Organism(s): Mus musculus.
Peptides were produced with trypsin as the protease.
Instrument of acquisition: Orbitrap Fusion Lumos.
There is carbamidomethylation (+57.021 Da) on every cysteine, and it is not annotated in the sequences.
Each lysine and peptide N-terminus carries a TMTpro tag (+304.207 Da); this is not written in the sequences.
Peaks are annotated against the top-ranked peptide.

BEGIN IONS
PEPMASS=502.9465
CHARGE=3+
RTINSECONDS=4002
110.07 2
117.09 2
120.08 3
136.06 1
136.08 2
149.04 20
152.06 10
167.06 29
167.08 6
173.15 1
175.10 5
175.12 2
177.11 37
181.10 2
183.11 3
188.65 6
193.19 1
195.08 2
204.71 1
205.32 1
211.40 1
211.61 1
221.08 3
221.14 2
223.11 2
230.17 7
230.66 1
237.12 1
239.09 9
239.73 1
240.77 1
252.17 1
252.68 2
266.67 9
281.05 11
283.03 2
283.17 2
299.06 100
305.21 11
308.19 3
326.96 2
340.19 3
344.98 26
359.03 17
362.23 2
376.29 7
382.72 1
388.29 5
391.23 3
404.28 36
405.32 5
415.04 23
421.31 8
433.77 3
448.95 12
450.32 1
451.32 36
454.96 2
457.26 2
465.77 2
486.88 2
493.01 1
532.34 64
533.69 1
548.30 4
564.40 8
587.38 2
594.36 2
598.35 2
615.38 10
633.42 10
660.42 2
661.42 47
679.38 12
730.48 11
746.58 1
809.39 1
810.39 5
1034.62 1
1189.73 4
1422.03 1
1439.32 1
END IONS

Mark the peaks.
ion	m/z
y1	451.32
y2	564.40
b1	404.28
b2	532.34
b3	679.38
y3-H3PO4	633.42
y4-H3PO4	730.48
b3-CH4SO	615.38
a1	376.29
whole tag	305.21

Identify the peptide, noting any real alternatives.
VQM[+15.9949]PS[+79.9663]LK (prob. 99%)

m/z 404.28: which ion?
The ion b1 accounts for m/z 404.28: the first residue (V), charge 1+.

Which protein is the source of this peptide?
AHNAK nucleoprotein 2 (Ahnak2, A0A7N9VR94), residues 593 to 599.

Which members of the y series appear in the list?
y1 and y2.